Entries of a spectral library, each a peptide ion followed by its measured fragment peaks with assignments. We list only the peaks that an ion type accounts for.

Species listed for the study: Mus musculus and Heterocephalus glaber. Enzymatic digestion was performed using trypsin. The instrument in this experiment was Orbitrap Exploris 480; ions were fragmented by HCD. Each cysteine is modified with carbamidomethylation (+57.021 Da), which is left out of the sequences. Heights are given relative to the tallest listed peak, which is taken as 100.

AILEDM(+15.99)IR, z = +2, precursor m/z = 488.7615
157.134 99 a2
175.119 12 y1
185.129 34 b2
215.139 13 int(LE-CO)
243.134 8 int(LE)
288.202 3 y2
298.215 2 b3
358.160 3 int(LED)
371.241 13 y3-CH4SO
396.700 2 y6++
435.240 10 y3
486.269 20 y4-CH4SO
505.201 3 int(LEDM(+15.99))
550.266 33 y4
615.310 41 y5-CH4SO
661.300 4 y5-H2O
679.308 60 y5
728.395 100 y6-CH4SO
774.391 3 y6-H2O
775.366 3 y6-NH3
792.393 79 y6
Estimated confidence: 99%

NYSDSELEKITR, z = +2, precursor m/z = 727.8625
136.077 24 Y immonium
175.119 14 y1
250.119 74 a2
278.115 22 b2
365.147 8 b3
389.250 11 y3
517.350 13 y4
589.308 23 y10++
646.388 23 y5
719.353 13 parent-NH3++
759.472 20 y6
975.551 34 y8
1090.572 25 y9
1177.602 100 y10
Estimated confidence: 99%

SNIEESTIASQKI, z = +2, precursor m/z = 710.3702
174.088 7 a2
185.056 8 b2-NH3
202.083 100 b2
215.139 5 int(TI)
216.098 6 int(SQ)
243.134 8 int(IE)
259.093 5 int(EE)
260.197 18 y2
269.124 3 int(ASQ-H2O)
287.135 4 int(ASQ)
287.173 5 a3
298.139 6 b3-NH3
315.168 18 b3
344.195 4 int(SQK)
370.249 4 y3-H2O
371.234 7 y3-NH3
388.257 5 y3
415.228 5 int(ASQK)
427.184 7 b4-NH3
444.211 8 b4
475.289 27 y4
528.315 7 y5-H2O
546.326 29 y5
556.225 3 b5-NH3
573.254 4 b5
659.409 9 y6
760.454 9 y7
847.489 22 y8
958.525 5 y9-H2O
959.516 3 y9-NH3
976.534 27 y9
1087.561 9 y10-H2O
1105.580 35 y10
1218.662 10 y11
Estimated confidence: 99%